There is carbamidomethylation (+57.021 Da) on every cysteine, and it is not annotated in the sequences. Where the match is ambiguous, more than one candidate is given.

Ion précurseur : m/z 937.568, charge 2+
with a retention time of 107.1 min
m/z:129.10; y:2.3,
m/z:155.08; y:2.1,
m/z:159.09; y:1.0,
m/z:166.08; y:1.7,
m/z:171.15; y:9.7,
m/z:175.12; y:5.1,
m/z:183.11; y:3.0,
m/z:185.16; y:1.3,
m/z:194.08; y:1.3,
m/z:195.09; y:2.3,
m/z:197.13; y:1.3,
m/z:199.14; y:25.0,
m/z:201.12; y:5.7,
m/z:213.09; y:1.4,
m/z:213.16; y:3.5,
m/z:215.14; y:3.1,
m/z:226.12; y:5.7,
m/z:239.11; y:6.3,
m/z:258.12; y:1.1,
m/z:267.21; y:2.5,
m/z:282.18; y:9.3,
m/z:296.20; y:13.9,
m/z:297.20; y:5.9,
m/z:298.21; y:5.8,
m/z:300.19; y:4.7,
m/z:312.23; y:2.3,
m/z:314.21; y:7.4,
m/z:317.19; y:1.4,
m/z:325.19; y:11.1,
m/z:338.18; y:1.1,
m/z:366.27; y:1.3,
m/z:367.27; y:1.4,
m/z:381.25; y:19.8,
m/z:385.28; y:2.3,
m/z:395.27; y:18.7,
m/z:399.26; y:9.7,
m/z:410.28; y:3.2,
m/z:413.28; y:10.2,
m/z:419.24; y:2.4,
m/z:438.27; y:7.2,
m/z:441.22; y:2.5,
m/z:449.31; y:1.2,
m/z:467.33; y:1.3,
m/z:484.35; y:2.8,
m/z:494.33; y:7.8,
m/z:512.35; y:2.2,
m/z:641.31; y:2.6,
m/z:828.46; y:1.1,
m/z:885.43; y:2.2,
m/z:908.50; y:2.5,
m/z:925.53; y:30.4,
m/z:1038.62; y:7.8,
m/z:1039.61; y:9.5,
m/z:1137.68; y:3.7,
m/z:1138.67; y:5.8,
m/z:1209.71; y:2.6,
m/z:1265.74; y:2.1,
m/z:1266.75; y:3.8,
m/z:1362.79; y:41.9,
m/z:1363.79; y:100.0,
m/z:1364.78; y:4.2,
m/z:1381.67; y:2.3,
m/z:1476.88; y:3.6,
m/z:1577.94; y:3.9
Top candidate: VVVTLPGAVLPGPFPIAAR
P(correct): 0.99
Share of listed intensity explained: 54% | Bonds covered: 10 of 18 | Observed mass: 1873.121 Da
Marked peaks: 175.12 y(1); 317.19 y(3); 925.53 y(9); 1038.62 y(10); 1137.68 y(11); 1265.74 y(13); 1362.79 y(14); 199.14 b(2); 298.21 b(3); 399.26 b(4); 512.35 b(5); 908.50 y(9)-NH3; 381.25 b(4)-H2O; 494.33 b(5)-H2O; 171.15 a(2); 484.35 a(5); 226.12 internal-PGA; 282.18 internal-PIA; 296.20 internal-VTL-H2O; 300.19 internal-VVT; 314.21 internal-VTL; 325.19 internal-PGAV; 413.28 internal-VVTL; 438.27 internal-PGAVL; 1039.61 y(10) 13C

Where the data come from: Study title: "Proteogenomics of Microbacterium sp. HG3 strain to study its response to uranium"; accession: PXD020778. Organism of origin: Microbacterium sp. Experimental condition: strain: HG3. For digestion, trypsin was used. Tandem mass spectra were obtained on Q Exactive HF.